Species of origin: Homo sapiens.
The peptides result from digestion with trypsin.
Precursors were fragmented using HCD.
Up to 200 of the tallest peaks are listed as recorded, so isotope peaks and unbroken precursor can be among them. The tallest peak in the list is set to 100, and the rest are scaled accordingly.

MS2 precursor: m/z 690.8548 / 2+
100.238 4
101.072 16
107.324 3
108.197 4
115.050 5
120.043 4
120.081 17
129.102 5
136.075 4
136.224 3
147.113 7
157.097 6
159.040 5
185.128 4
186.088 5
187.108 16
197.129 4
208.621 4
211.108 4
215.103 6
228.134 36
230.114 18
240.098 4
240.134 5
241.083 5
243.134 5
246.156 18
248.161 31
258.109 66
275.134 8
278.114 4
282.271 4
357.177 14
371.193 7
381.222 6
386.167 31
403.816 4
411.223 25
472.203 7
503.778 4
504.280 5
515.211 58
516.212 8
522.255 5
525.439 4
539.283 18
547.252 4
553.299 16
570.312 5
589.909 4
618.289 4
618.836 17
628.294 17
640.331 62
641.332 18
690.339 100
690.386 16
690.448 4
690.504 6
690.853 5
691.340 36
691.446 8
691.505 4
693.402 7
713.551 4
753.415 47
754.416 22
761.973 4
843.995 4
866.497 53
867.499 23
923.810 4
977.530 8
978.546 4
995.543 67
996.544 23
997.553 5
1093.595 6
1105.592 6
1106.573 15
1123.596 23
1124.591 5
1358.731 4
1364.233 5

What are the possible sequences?
1) [Carbamyl]-DVQELLTQYTK [0.99]

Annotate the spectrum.
ion	m/z
y1	147.113
y2	248.161
y3	411.223
y4	539.283
y5	640.331
y6	753.415
y7	866.497
y8	995.543
y9	1123.596
b1	159.040
b2	258.109
b3	386.167
b4	515.211
b5	628.294
y1-H2O	129.102
y4-NH3	522.255
y8-H2O	977.530
y9-H2O	1105.592
y9-NH3	1106.573
y9-H2O^2+	553.299
b2-H2O	240.098
a2	230.114
precursor^2+	690.853
int VQ	228.134
int EL	243.134
int VQE	357.177
int QEL	371.193
immonium Q	101.072
immonium Y	136.075
b4 isotope	516.212
y5 isotope	641.332
y6 isotope	754.416
y7 isotope	867.499
y8 isotope	996.544
y8 2nd isotope	997.553
y9 isotope	1124.591

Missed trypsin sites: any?
The peptide contains none.

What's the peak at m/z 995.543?
m/z 995.543 is assigned as y8, that is, the last 8 residues (ELLTQYTK), charge 1+.

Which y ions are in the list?
y1, y2, y3, y4, y5, y6, y7, y8 and y9.

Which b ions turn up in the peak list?
b1, b2, b3, b4 and b5.